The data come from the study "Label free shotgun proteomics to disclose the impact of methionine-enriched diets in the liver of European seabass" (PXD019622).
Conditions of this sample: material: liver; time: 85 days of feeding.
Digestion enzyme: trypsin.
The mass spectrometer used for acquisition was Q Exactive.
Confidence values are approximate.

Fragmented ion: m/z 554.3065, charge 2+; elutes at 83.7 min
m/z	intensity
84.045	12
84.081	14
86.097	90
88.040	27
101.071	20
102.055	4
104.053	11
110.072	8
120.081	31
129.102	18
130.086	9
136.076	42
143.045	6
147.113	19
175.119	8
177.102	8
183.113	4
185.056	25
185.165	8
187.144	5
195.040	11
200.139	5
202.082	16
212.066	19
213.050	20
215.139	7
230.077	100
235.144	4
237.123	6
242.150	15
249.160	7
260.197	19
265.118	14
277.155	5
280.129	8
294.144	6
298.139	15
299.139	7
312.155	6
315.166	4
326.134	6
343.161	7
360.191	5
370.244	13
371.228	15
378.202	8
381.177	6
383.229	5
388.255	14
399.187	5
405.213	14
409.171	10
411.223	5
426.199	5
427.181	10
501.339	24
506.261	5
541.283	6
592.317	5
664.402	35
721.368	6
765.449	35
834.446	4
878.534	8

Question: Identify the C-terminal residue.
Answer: Lysine, symbol K.

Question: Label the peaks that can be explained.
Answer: 147.113 is y1 +K, 260.197 is y2 +L, 388.255 is y3 +Q, 501.339 is y4 +L, 664.402 is y5 +Y, 765.449 is y6 +T, 383.229 is y6²⁺, 878.534 is y7 +L, 230.077 is b2 +DN, 343.161 is b3 +L, 129.102 is y1-H2O, 130.086 is y1-NH3, 370.244 is y3-H2O, 371.228 is y3-NH3, 212.066 is b2-H2O, 213.050 is b2-NH3, 326.134 is b3-NH3, 426.199 is b4-H2O, 427.181 is b4-NH3, 88.040 is a1, 202.082 is a2, 315.166 is a3, 187.144 is LT-CO internal, 215.139 is LT internal, 237.123 is TY-CO internal, 242.150 is LQ internal, 249.160 is YL-CO internal, 265.118 is TY internal, 277.155 is YL internal, 360.191 is LTY-H2O internal, 378.202 is LTY internal, 405.213 is YLQ internal, 506.261 is TYLQ internal, 84.045 is imm(Q-NH3), 84.081 is imm(K-NH3), 86.097 is imm(L/I), 101.071 is imm(Q), 136.076 is imm(Y)

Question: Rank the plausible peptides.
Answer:
1. DNLTYLQLK (prob. 99%)

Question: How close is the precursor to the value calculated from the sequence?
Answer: A theoretical m/z of 554.3059 puts the error at +1.1 ppm.

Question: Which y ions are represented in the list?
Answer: y1, y2, y3, y4, y5, y6 and y7.

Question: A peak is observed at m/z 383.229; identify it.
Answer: The peak at m/z 383.229 is y6²⁺: the last 6 residues (TYLQLK), charge 2+.